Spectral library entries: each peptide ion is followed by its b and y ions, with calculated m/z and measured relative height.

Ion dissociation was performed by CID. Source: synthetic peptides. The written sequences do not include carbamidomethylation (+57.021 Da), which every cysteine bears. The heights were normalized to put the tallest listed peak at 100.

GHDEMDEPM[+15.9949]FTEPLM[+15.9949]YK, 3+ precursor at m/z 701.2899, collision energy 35
1435.514 ... 1% [b12]
1306.471 ... 1% [b11]
1205.424 ... 3% [b10]
1191.542 ... 2% [y9]
1058.355 ... 8% [b9]
1044.507 ... 18% [y8]
978.378 ... 11% [b16++]
954.391 ... 3% [y15++]
911.320 ... 2% [b8]
897.439 ... 34% [y7]
896.847 ... 13% [b15++]
832.356 ... 1% [y13++]
823.329 ... 12% [b14++]
814.267 ... 57% [b7]
796.391 ... 31% [y6]
766.836 ... 4% [y12++]
766.787 ... 4% [b13++]
718.261 ... 44% [b12++]
709.323 ... 21% [y11++]
685.225 ... 15% [b6]
667.348 ... 86% [y5]
653.739 ... 40% [b11++]
644.801 ... 100% [y10++]
603.216 ... 34% [b10++]
596.275 ... 3% [y9++]
570.198 ... 9% [b5]
529.681 ... 15% [b9++]
522.757 ... 11% [y8++]
457.212 ... 6% [y3]
456.164 ... 4% [b8++]
449.223 ... 4% [y7++]
439.157 ... 3% [b4]
407.637 ... 2% [b7++]
398.699 ... 3% [y6++]
334.178 ... 5% [y5++]
310.115 ... 6% [b3]

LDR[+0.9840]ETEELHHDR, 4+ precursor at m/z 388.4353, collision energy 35
661.808 ... 1% [y10++]
616.294 ... 3% [b5]
583.265 ... 2% [y9++]
564.264 ... 2% [y4]
518.744 ... 18% [y8++]
515.246 ... 9% [b4]
494.235 ... 1% [b8++]
479.883 ... 8% [y11+++]
468.220 ... 71% [y7++]
459.541 ... 15% [b11+++]
441.541 ... 3% [y10+++]
427.205 ... 3% [y3]
421.198 ... 2% [b10+++]
403.699 ... 42% [y6++]
375.512 ... 19% [b9+++]
373.172 ... 100% [b6++]
346.165 ... 17% [y8+++]
339.178 ... 20% [y5++]
312.483 ... 3% [y7+++]
308.650 ... 7% [b5++]
290.146 ... 3% [y2]
282.635 ... 4% [y4++]
269.468 ... 1% [y6+++]
258.127 ... 3% [b4++]
229.118 ... 6% [b2]
226.454 ... 1% [y5+++]
214.106 ... 7% [y3++]
175.119 ... 3% [y1]

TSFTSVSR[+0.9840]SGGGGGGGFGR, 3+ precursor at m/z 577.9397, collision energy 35
1125.517 ... 2% [b12]
1068.496 ... 4% [b11]
1011.474 ... 3% [b10]
954.453 ... 4% [b9]
867.421 ... 7% [b8]
865.391 ... 3% [y11]
815.882 ... 2% [y18++]
779.350 ... 2% [b18++]
778.359 ... 5% [y10]
772.366 ... 13% [y17++]
750.839 ... 6% [b17++]
721.338 ... 11% [y9]
710.336 ... 3% [b7]
698.832 ... 5% [y16++]
677.305 ... 12% [b16++]
664.316 ... 12% [y8]
648.308 ... 14% [y15++]
623.304 ... 23% [b6]
620.284 ... 10% [b14++]
607.295 ... 15% [y7]
604.792 ... 7% [y14++]
591.773 ... 8% [b13++]
563.262 ... 38% [b12++]
555.258 ... 100% [y13++]
550.273 ... 25% [y6]
534.751 ... 11% [b11++]
524.235 ... 6% [b5]
511.742 ... 9% [y12++]
506.241 ... 8% [b10++]
493.252 ... 17% [y5]
477.730 ... 4% [b9++]
437.203 ... 7% [b4]
436.230 ... 14% [y4]
434.214 ... 2% [b8++]
433.199 ... 17% [y11++]
389.683 ... 9% [y10++]
379.209 ... 8% [y3]
361.172 ... 10% [y9++]
336.155 ... 2% [b3]
332.662 ... 6% [y8++]
304.151 ... 6% [y7++]
275.640 ... 4% [y6++]
232.140 ... 5% [y2]

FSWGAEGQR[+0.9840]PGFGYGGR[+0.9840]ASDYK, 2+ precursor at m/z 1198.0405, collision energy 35
1883.846 ... 2% [b18]
1846.835 ... 1% [y17]
1812.809 ... 2% [b17]
1717.793 ... 7% [y16]
1598.702 ... 1% [b15]
1541.681 ... 4% [b14]
1532.713 ... 8% [y14]
1378.617 ... 2% [b13]
1375.628 ... 100% [y13]
1321.596 ... 5% [b12]
1278.575 ... 7% [y12]
1221.553 ... 2% [y11]
1124.988 ... 2% [b21++]
1080.990 ... 4% [y20++]
1074.485 ... 15% [y10]
1020.453 ... 23% [b9]
1017.464 ... 4% [y9]
987.951 ... 3% [y19++]
985.943 ... 3% [b19++]
959.440 ... 5% [y18++]
923.921 ... 1% [y17++]
863.368 ... 13% [b8]
854.400 ... 7% [y8]
828.365 ... 2% [b16++]
797.379 ... 2% [y7]
735.310 ... 1% [b7]
678.288 ... 4% [b6]
661.302 ... 1% [b12++]
583.272 ... 8% [y5]
512.235 ... 4% [y4]
425.203 ... 1% [y3]

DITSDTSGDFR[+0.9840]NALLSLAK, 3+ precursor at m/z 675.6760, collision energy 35
1039.422 ... 3% [b10]
986.599 ... 1% [y9]
939.958 ... 5% [b18++]
904.439 ... 4% [b17++]
898.955 ... 100% [y17++]
892.353 ... 5% [b9]
848.431 ... 11% [y16++]
829.514 ... 20% [y8]
804.915 ... 6% [y15++]
804.381 ... 9% [b15++]
777.326 ... 2% [b8]
747.402 ... 11% [y14++]
720.305 ... 2% [b7]
715.471 ... 5% [y7]
696.878 ... 6% [y13++]
691.297 ... 8% [b13++]
655.778 ... 10% [b12++]
653.362 ... 13% [y12++]
644.434 ... 18% [y6]
633.273 ... 8% [b6]
624.851 ... 5% [y11++]
598.757 ... 2% [b11++]
567.338 ... 6% [y10++]
532.225 ... 6% [b5]
531.350 ... 14% [y5]
493.803 ... 5% [y9++]
418.266 ... 13% [y4]
415.261 ... 2% [y8++]
331.234 ... 2% [y3]
330.166 ... 4% [b3]
229.118 ... 6% [b2]
218.150 ... 2% [y2]

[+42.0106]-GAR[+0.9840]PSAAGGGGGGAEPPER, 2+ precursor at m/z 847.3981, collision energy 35
1366.635 ... 22% [y16]
1196.529 ... 67% [b15]
1182.550 ... 2% [y14]
1111.513 ... 8% [y13]
1067.486 ... 12% [b14]
1040.476 ... 15% [y12]
996.449 ... 4% [b13]
983.454 ... 6% [y11]
939.428 ... 2% [b12]
926.433 ... 3% [y10]
882.406 ... 3% [b11]
869.411 ... 16% [y9]
825.385 ... 46% [b10]
812.390 ... 10% [y8]
797.882 ... 8% [y18++]
768.363 ... 5% [b9]
762.363 ... 9% [y17++]
760.342 ... 3% [b18++]
755.368 ... 3% [y7]
711.342 ... 3% [b8]
698.347 ... 2% [y6]
695.821 ... 1% [b17++]
683.821 ... 54% [y16++]
654.321 ... 10% [b7]
635.295 ... 2% [y15++]
627.310 ... 8% [y5]
591.779 ... 1% [y14++]
583.283 ... 2% [b6]
534.247 ... 1% [b14++]
498.728 ... 17% [b13++]
498.267 ... 100% [y4]
401.214 ... 3% [y3]
328.162 ... 4% [b3]

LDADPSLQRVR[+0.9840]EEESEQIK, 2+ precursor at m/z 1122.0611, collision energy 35
1855.867 ... 1% [b16]
1639.792 ... 2% [b14]
1510.750 ... 1% [b13]
1247.611 ... 2% [y10]
1049.008 ... 3% [b18++]
1008.006 ... 21% [y17++]
992.466 ... 2% [b17++]
991.458 ... 1% [y8]
972.487 ... 1% [y16++]
914.974 ... 100% [y15++]
862.415 ... 2% [y7]
840.410 ... 1% [b8]
820.400 ... 3% [b14++]
733.373 ... 2% [y6]
712.351 ... 1% [b7]
604.330 ... 4% [y5]

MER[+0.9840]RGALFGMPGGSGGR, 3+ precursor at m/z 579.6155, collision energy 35
1150.550 ... 23% [b10]
1019.509 ... 4% [b9]
962.488 ... 3% [b8]
922.420 ... 4% [y10]
815.419 ... 7% [b7]
803.399 ... 7% [y16++]
781.864 ... 5% [b16++]
775.352 ... 19% [y9]
753.353 ... 13% [b15++]
738.878 ... 4% [y15++]
724.842 ... 1% [b14++]
718.330 ... 6% [y8]
702.335 ... 4% [b6]
681.326 ... 5% [b13++]
660.336 ... 3% [y14++]
652.816 ... 4% [b12++]
631.298 ... 2% [b5]
624.305 ... 4% [b11++]
587.290 ... 100% [y7]
574.277 ... 2% [b4]
553.774 ... 11% [y12++]
518.256 ... 6% [y11++]
510.258 ... 10% [b9++]
490.237 ... 17% [y6]
481.747 ... 9% [b8++]
461.714 ... 7% [y10++]
433.215 ... 7% [y5]
418.175 ... 2% [b3]
408.213 ... 3% [b7++]
388.179 ... 2% [y9++]
376.194 ... 4% [y4]
359.669 ... 4% [y8++]
294.148 ... 48% [y7++]
289.162 ... 2% [y3]
261.090 ... 1% [b2]
217.111 ... 2% [y5++]
175.119 ... 3% [y1]

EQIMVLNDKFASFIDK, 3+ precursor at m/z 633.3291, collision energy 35
876.437 ... 2% [b15++]
828.428 ... 2% [b7]
827.430 ... 4% [y7]
820.939 ... 25% [y14++]
764.397 ... 37% [y13++]
762.382 ... 3% [b13++]
698.877 ... 29% [y12++]
680.361 ... 5% [y6]
649.343 ... 100% [y11++]
609.324 ... 5% [y5]
601.301 ... 4% [b5]
592.801 ... 13% [y10++]
536.279 ... 3% [b9++]
502.233 ... 1% [b4]
478.266 ... 1% [y8++]
414.219 ... 1% [y7++]

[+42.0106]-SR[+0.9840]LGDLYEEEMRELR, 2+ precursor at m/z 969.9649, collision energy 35
1764.811 ... 2% [b14]
1652.795 ... 12% [y13]
1651.727 ... 5% [b13]
1367.662 ... 8% [y10]
962.472 ... 84% [y7]
833.430 ... 20% [y6]
826.901 ... 23% [y13++]
704.387 ... 24% [y5]
685.352 ... 12% [b6]
684.335 ... 100% [y10++]
627.793 ... 3% [y9++]
573.347 ... 6% [y4]
489.232 ... 3% [b8++]
481.740 ... 11% [y7++]
417.246 ... 13% [y3]
288.203 ... 4% [y2]

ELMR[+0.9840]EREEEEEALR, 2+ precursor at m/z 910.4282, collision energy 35
1645.737 ... 9% [b13]
1577.722 ... 5% [y12]
1532.653 ... 8% [b12]
1461.616 ... 15% [b11]
1332.574 ... 36% [b10]
1289.597 ... 44% [y10]
1203.531 ... 15% [b9]
1160.554 ... 85% [y9]
1074.488 ... 24% [b8]
1004.453 ... 16% [y8]
875.411 ... 52% [y7]
845.907 ... 100% [y13++]
789.365 ... 26% [y12++]
746.368 ... 10% [y6]
723.845 ... 16% [y11++]
660.302 ... 9% [b5]
645.302 ... 69% [y10++]
617.325 ... 58% [y5]
602.269 ... 13% [b9++]
580.781 ... 32% [y9++]
537.748 ... 7% [b8++]
488.283 ... 55% [y4]
374.174 ... 14% [b3]
359.240 ... 6% [y3]
288.203 ... 10% [y2]

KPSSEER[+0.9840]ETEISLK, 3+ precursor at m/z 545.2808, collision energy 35
1174.522 ... 1% [b10]
976.531 ... 1% [y8]
944.432 ... 8% [b8]
819.446 ... 70% [y7]
815.389 ... 10% [b7]
753.370 ... 6% [y13++]
744.365 ... 15% [b13++]
704.844 ... 9% [y12++]
690.403 ... 100% [y6]
687.823 ... 13% [b12++]
658.304 ... 41% [b6]
644.307 ... 17% [b11++]
617.812 ... 6% [y10++]
589.356 ... 48% [y5]
587.765 ... 22% [b10++]
553.290 ... 2% [y9++]
529.262 ... 20% [b5]
523.243 ... 37% [b9++]
488.769 ... 30% [y8++]
472.720 ... 55% [b8++]
460.313 ... 62% [y4]
410.227 ... 11% [y7++]
408.198 ... 90% [b7++]
400.219 ... 10% [b4]
347.229 ... 54% [y3]
345.705 ... 33% [y6++]
329.656 ... 7% [b6++]
313.187 ... 4% [b3]
295.181 ... 3% [y5++]
265.134 ... 3% [b5++]
260.197 ... 12% [y2]
230.660 ... 3% [y4++]
226.155 ... 10% [b2]